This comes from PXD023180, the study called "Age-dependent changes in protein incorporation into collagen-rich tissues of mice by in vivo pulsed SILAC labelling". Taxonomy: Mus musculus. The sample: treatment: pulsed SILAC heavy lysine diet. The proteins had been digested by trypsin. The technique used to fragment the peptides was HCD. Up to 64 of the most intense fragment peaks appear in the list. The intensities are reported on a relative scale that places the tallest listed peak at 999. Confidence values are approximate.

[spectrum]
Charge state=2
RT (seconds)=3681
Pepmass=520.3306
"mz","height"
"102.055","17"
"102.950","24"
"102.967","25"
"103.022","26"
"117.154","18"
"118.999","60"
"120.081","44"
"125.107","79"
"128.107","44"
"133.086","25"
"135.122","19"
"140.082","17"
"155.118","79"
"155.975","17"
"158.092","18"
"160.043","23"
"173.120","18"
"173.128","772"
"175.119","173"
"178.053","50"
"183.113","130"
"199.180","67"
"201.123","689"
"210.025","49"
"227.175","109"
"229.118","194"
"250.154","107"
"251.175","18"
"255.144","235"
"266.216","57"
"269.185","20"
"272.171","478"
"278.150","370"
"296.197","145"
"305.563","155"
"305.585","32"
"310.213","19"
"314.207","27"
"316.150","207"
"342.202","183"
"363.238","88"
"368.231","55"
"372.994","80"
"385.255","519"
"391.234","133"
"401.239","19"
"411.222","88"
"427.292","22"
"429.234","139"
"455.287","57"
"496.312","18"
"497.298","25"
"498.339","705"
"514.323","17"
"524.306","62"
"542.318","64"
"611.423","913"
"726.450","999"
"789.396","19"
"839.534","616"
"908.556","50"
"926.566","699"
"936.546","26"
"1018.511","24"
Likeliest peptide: LSLDLLLPR
Certainty: near certain
Not ruled out: none
Theoretical neutral mass: 1038.6437 Da; Matched intensity: 82%; Bond coverage: 8 of 8; Taxon: Mus musculus; Neutral mass: 1038.647 Da
Fragment ions: 158.092 y1-NH3, 173.128 a2, 175.119 y1, 183.113 b2-H2O, 199.180 internal LL-CO, 201.123 b2, 227.175 internal LL, 229.118 internal LD, 255.144 y2-NH3, 272.171 y2, 296.197 b3-H2O, 314.207 b3, 316.150 internal SLD, 342.202 internal LDL, 368.231 y3-NH3, 385.255 y3, 401.239 a4, 411.222 b4-H2O, 429.234 b4, 455.287 internal LDLL, 498.339 y4, 514.323 a5, 524.306 b5-H2O, 542.318 b5, 611.423 y5, 726.450 y6, 839.534 y7, 908.556 y8-H2O, 926.566 y8